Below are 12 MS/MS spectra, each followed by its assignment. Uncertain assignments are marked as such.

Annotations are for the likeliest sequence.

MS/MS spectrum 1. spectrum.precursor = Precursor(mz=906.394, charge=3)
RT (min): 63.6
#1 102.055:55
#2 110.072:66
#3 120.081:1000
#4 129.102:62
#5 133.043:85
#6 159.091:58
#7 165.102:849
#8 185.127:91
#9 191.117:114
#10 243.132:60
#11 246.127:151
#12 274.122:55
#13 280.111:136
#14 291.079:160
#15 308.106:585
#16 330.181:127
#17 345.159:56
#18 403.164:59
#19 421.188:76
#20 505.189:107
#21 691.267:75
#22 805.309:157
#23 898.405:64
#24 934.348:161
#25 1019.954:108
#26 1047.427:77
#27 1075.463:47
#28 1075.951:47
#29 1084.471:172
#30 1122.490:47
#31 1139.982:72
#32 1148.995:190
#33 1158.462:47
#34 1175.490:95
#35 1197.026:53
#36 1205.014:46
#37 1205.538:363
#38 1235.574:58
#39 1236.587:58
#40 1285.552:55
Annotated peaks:
imm E: 102.055
imm F: 120.081
imm C(cam): 133.043
imm W: 159.091
y1+: 185.127
internal LE: 243.132
internal C[+57.0215]L-CO: 246.127
internal C[+57.0215]L: 274.122
a2+: 280.111
b2+: 308.106
y2+: 345.159
y5++: 403.164
b3+: 421.188
y3+: 505.189
y4+: 691.267
y5+: 805.309
y13++: 898.405
y6+: 934.348
y15++: 1019.954
y7+: 1047.427
y16-H2O++: 1075.463
y16-NH3++: 1075.951
y16++: 1084.471
y17-H2O++: 1139.982
y17++: 1148.995
y8-NH3+: 1158.462
y8+: 1175.490
y18-NH3++: 1197.026
y18++: 1205.538
y19++: 1285.552
Plausible peptides:
1. FC[+57.0215]LEENER[+10.0083]PLEDQLENWC[+57.0215]C[+57.0215]R[+10.0083], 0.99

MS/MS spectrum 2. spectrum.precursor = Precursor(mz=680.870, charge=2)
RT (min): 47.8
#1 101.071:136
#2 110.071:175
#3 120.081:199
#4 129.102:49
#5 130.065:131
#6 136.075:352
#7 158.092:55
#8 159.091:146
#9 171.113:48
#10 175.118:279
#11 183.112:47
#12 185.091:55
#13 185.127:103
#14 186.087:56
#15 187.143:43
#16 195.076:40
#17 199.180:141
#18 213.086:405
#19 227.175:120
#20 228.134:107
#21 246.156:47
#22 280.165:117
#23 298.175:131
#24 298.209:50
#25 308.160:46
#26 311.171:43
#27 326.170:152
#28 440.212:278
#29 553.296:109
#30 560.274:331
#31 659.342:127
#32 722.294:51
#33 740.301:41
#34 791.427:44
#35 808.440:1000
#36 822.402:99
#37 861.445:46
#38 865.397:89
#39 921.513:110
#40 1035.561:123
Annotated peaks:
imm Q: 101.071
imm H: 110.071
y1-NH3+: 158.092
internal GL: 171.113
y1+: 175.118
a2+: 185.091
internal LA: 185.127
b2-H2O+: 195.076
b2+: 213.086
internal LN: 228.134
a3+: 298.175
b3-H2O+: 308.160
b3+: 326.170
b4+: 440.212
b5+: 553.296
y7+: 808.440
y9+: 1035.561
Plausible peptides:
1. [+26.0157]-EGLNLPSQLAHR, 0.40
2. something else, 0.60

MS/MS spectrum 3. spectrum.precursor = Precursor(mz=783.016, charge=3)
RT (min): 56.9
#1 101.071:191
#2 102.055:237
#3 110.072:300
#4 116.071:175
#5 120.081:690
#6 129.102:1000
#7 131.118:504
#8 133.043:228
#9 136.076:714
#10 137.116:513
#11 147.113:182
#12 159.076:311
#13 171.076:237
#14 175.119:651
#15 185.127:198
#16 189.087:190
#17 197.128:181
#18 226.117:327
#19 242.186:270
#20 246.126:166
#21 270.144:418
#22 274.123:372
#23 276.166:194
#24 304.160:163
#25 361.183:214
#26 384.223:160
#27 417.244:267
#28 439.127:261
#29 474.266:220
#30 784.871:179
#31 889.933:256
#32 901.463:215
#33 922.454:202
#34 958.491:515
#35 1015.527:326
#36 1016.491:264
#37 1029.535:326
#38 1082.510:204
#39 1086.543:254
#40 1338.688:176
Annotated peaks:
imm Q: 101.071
imm E: 102.055
imm F: 120.081
imm C(cam): 133.043
imm Y: 136.076
y1+: 175.119
a2+: 246.126
b2+: 274.123
y2+: 304.160
y3+: 417.244
y7+: 901.463
y8+: 958.491
y9+: 1029.535
Plausible peptides:
1. LC[+57.0215]YD[+57.0215]AFTENM[+15.9949]AGENQLLER, 0.20
2. LC[+57.0215]YDAFTE[+57.0215]NM[+15.9949]AGENQLLER, 0.15
3. something else, 0.65
The peaks do not settle the modification site.

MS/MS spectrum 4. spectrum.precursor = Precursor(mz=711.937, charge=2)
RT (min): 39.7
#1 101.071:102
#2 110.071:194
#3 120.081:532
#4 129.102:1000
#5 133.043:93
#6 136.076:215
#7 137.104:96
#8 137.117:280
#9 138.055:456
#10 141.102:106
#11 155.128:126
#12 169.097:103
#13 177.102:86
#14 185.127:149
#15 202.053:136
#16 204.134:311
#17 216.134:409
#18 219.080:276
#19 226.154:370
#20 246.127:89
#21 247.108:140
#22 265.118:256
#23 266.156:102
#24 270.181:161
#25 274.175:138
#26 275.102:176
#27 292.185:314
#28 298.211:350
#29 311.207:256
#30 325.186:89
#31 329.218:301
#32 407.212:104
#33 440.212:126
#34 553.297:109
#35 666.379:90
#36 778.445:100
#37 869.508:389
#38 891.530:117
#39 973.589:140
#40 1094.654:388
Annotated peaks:
imm Q: 101.071
y1-H2O+: 129.102
b2+: 216.134
b3-H2O+: 311.207
b3+: 329.218
y7+: 869.508
y9+: 1094.654
Plausible peptides:
1. SKLPKPVQD[+57.0215]LIK, 0.35
2. something else, 0.65

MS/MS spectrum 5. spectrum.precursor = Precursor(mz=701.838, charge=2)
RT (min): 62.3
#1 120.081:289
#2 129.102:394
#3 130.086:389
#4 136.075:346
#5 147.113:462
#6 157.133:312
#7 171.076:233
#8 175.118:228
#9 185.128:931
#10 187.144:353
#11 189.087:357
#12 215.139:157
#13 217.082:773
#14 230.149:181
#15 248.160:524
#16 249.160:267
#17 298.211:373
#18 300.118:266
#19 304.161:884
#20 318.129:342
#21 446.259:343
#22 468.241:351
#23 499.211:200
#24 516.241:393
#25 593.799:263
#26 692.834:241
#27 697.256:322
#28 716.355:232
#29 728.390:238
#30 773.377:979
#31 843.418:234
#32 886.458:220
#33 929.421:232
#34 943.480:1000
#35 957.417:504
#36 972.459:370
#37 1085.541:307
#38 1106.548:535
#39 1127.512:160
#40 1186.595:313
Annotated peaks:
imm F: 120.081
y1-H2O+: 129.102
y1-NH3+: 130.086
y1+: 147.113
internal TL-CO: 187.144
a2+: 189.087
internal TL: 215.139
b2+: 217.082
y2-H2O+: 230.149
y2+: 248.160
b3-H2O+: 300.118
b3+: 318.129
y4+: 446.259
y10++: 593.799
prec-H2O++: 692.834
b6+: 697.256
y7+: 843.418
a8+: 929.421
b8+: 957.417
y8+: 972.459
y9+: 1085.541
y10+: 1186.595
Plausible peptides:
1. TDTLEDLFPTTK plus a sodium ion in place of a proton (+21.982 Da), site not determined, 0.90

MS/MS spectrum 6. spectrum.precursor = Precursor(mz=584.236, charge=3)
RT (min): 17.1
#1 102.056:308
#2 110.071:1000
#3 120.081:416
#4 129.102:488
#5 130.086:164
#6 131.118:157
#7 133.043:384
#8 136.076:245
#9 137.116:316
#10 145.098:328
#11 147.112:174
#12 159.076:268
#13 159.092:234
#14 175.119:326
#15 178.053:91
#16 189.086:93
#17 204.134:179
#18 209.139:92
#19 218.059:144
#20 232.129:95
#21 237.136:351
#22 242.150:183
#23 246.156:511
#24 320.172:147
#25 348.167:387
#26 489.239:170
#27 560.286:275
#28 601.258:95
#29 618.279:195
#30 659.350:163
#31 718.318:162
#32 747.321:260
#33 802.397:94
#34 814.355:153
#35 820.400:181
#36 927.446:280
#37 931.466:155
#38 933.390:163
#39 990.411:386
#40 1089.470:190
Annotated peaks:
imm E: 102.056
imm H: 110.071
imm F: 120.081
a1+: 133.043
y1+: 175.119
internal HV-CO: 209.139
b2+: 218.059
internal HV: 237.136
y2+: 246.156
y4+: 489.239
y5-NH3+: 601.258
y5+: 618.279
y6+: 747.321
y7+: 933.390
y8+: 990.411
y9+: 1089.470
Plausible peptides:
1. C[+57.0215]GFC[+57.0215]HVGE[+57.0215]EENEAR, 0.70
2. something else, 0.30

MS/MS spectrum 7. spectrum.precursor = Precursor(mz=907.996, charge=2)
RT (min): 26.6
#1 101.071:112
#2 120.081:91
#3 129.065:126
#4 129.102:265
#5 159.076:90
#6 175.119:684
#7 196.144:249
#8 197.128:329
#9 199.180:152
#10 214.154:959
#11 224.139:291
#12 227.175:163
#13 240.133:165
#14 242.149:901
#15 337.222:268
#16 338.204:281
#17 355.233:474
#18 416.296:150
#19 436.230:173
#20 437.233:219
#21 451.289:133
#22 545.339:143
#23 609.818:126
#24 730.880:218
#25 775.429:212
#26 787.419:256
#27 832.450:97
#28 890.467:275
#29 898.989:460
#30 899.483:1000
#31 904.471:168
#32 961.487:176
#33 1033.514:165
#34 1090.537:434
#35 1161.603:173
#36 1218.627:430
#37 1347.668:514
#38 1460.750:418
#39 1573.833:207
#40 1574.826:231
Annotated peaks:
a1+: 101.071
y1+: 175.119
internal II-CO: 199.180
a2+: 214.154
b2-H2O+: 224.139
internal II: 227.175
b2+: 242.149
b3-H2O+: 337.222
b3-NH3+: 338.204
b3+: 355.233
y3+: 416.296
b4-NH3+: 451.289
y4+: 545.339
y9++: 609.818
y11++: 730.880
y6+: 775.429
y12++: 787.419
prec-H2O++: 898.989
prec-NH3++: 899.483
y7+: 904.471
y8+: 1090.537
y9+: 1218.627
y10+: 1347.668
y11+: 1460.750
y12+: 1573.833
y12+ isotope: 1574.826
Plausible peptides:
1. QIILEKE[+57.0215]ETEELKR, 0.25
2. QIILEKEE[+57.0215]TEELKR, 0.15
3. QIILEKEETE[+57.0215]ELKR, 0.15
4. QIILEK[+57.0215]EETEELKR, 0.15
5. something else, 0.30
The peaks do not settle the modification site.

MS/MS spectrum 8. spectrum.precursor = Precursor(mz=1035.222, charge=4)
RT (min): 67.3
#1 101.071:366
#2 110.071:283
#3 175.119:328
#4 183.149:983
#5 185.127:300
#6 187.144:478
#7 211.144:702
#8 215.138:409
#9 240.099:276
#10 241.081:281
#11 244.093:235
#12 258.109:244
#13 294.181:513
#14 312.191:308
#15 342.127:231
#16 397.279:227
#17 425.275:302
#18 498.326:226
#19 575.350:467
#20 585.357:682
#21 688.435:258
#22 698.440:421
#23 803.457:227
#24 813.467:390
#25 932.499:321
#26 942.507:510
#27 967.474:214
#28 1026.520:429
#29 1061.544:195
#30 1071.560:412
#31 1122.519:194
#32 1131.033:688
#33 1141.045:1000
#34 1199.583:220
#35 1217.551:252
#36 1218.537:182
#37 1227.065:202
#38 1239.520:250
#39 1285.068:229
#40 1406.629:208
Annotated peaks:
imm Q: 101.071
internal PL-CO: 183.149
y1+: 185.127
a2+: 187.144
internal PL: 211.144
b2+: 215.138
internal QE-H2O: 240.099
internal DQ: 244.093
internal QE: 258.109
b3-H2O+: 294.181
b3+: 312.191
internal PED: 342.127
a4+: 397.279
b4+: 425.275
y4+: 498.326
y5+: 585.357
y6+: 698.440
y7+: 813.467
y8+: 942.507
b9+: 967.474
y9+: 1071.560
y19++: 1141.045
y21++: 1227.065
Plausible peptides:
1. LTPLPEDNSM[+15.9949]NVDQDGDPSDR[+10.0083]MEVQEQEEDISSLIR[+10.0083], 0.90

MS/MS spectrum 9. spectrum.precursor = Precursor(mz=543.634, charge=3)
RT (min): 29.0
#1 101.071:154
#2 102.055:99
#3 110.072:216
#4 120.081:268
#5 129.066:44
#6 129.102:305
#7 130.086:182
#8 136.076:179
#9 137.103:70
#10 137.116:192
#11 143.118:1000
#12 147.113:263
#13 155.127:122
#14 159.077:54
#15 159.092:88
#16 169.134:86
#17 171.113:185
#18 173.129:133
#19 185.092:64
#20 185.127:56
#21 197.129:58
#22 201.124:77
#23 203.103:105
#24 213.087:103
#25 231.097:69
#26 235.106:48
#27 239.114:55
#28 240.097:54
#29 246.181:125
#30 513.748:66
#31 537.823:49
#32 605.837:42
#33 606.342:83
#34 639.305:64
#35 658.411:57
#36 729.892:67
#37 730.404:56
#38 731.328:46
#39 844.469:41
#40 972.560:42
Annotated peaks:
imm Q: 101.071
imm E: 102.055
y1-H2O+: 129.102
y1-NH3+: 130.086
a2+: 143.118
y1+: 147.113
b2+: 171.113
internal TE-CO: 203.103
internal TE-H2O: 213.087
internal TE: 231.097
y2+: 246.181
y10-H2O++: 605.837
y10-NH3++: 606.342
b6-H2O+: 639.305
y6+: 658.411
y12++: 729.892
y7+: 844.469
y8+: 972.560
Plausible peptides:
1. GITEQQKE[+57.0215]GLEIVK, 0.30
2. GITEQQKEGLE[+57.0215]IVK, 0.10
3. something else, 0.60
The peaks do not settle the modification site.

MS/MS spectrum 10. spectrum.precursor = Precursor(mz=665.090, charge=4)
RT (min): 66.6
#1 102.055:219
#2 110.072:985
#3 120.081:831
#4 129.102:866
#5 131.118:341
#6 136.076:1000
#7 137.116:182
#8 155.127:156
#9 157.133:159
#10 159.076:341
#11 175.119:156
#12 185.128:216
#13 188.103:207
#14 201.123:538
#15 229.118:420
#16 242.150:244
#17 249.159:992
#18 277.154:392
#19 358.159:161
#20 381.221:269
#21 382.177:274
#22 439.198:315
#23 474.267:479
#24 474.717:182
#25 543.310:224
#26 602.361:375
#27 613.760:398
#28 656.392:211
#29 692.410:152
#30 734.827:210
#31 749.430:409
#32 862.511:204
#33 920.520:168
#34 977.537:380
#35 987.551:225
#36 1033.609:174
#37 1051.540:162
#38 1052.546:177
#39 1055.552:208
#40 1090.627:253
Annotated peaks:
imm E: 102.055
imm H: 110.072
imm F: 120.081
imm Y: 136.076
y1+: 175.119
a2+: 188.103
internal DL-CO: 201.123
internal DL: 229.118
internal DLE: 358.159
b7++: 382.177
b8++: 439.198
y3+: 474.267
b9++: 474.717
y4+: 602.361
b11++: 613.760
b13++: 734.827
y5+: 749.430
y6+: 862.511
y7+: 977.537
y8+: 1090.627
Plausible peptides:
1. NTHATTHNAYDLEVIDIFKIE[+57.0215]R, 0.70
2. something else, 0.30

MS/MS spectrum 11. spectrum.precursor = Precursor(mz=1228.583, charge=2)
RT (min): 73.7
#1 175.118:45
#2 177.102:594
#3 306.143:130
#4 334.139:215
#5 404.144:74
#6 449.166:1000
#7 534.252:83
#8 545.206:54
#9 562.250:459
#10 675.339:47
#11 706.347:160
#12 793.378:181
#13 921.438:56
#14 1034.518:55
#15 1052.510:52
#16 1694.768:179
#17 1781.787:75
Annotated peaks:
y1+: 175.118
a1+: 177.102
a2+: 306.143
b2+: 334.139
b3+: 449.166
a4+: 534.252
b4+: 562.250
b5+: 675.339
y6+: 706.347
y7+: 793.378
y8+: 921.438
y9+: 1034.518
Plausible peptides:
1. [+57.0215]-FEDLLSPAEYEALQSPSEAFR, 0.35
2. FE[+57.0215]DLLSPAEYEALQSPSEAFR, 0.05
3. something else, 0.60
The peaks do not settle the modification site.

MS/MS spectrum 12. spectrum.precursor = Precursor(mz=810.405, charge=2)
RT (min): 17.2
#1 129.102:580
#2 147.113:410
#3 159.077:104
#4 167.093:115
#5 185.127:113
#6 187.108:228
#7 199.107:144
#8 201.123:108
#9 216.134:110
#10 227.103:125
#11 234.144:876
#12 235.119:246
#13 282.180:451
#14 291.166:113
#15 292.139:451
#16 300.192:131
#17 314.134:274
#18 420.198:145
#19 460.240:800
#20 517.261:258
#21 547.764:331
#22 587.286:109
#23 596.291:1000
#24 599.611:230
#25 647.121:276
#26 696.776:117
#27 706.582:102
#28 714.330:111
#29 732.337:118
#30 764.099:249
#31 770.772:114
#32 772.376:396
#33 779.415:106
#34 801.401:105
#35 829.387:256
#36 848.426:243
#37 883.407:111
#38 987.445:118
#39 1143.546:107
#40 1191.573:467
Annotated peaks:
y1-H2O+: 129.102
y1+: 147.113
internal GT: 159.077
b2+: 187.108
internal TP: 199.107
internal SL: 201.123
y2-H2O+: 216.134
internal EP: 227.103
y2+: 234.144
b3-H2O+: 282.180
internal PH[+57.0215]: 292.139
b3+: 300.192
internal PES: 314.134
internal PH[+57.0215]Q: 420.198
y4+: 460.240
y10++: 547.764
y11-H2O++: 587.286
y11++: 596.291
y8+: 772.376
prec-H2O++: 801.401
b7+: 848.426
y9-NH3+: 883.407
b11-NH3+: 1143.546
y11+: 1191.573
Plausible peptides:
1. VSLEPH[+57.0215]QGPGTPESK, 0.70
2. something else, 0.30

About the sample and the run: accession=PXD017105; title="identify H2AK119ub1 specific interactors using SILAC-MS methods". Species sampled: Homo sapiens. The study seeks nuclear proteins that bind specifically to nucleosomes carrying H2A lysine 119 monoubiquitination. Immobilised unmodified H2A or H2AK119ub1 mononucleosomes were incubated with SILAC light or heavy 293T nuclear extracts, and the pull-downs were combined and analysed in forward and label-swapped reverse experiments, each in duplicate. The sample: strain: HEK293T; material: nuclear extract pull-down; extract: mononucleosome pull-down, in-gel digest; bait: H2AK119ub1 mononucleosome and unmodified H2A mononucleosome mixed. The protease here was trypsin. Mass spectrometer: Q Exactive. Fragmentation method: HCD.